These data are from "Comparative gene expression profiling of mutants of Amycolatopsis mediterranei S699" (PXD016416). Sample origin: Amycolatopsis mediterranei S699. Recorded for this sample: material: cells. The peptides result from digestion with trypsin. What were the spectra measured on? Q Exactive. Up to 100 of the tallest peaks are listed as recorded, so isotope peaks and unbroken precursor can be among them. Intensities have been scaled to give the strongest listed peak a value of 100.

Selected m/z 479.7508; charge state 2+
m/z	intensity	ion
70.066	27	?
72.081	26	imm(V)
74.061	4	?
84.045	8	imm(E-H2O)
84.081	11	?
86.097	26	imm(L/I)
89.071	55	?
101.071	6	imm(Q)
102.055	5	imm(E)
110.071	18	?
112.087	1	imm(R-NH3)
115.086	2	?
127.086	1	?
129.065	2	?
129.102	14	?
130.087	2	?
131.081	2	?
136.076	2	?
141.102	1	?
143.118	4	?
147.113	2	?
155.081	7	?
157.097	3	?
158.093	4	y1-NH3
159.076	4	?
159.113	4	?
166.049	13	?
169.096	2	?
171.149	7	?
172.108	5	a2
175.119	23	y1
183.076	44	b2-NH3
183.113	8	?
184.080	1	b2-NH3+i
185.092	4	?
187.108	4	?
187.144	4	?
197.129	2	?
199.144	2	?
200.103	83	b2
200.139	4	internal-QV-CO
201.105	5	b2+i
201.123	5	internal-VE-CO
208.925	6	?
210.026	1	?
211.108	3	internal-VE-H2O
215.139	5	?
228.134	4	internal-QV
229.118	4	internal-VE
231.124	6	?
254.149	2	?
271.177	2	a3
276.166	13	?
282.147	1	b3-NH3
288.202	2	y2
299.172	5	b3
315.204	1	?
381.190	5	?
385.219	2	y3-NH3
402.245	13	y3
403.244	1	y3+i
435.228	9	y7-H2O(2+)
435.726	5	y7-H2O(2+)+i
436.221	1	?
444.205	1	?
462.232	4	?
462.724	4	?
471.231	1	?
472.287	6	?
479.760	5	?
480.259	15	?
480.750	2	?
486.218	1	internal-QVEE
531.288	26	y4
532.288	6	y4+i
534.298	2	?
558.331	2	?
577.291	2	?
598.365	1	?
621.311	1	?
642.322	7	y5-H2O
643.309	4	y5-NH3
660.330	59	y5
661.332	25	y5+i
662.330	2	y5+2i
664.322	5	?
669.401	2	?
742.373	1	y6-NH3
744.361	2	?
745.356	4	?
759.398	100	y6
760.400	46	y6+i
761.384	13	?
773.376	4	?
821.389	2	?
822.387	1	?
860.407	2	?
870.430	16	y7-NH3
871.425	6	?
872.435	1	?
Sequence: AQVEENLR
ID confidence: 99%
Modifications: none; Theoretical neutral mass: 957.4880 Da; Explained intensity: 63%; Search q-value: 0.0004; Source protein: Oxidoreductase (RAM_02355, A0A9R0NQV8); Residues: 113-120; Protein's organism: Amycolatopsis mediterranei; Observed mass: 957.487 Da; Residues the ladder does not order: A1-Q2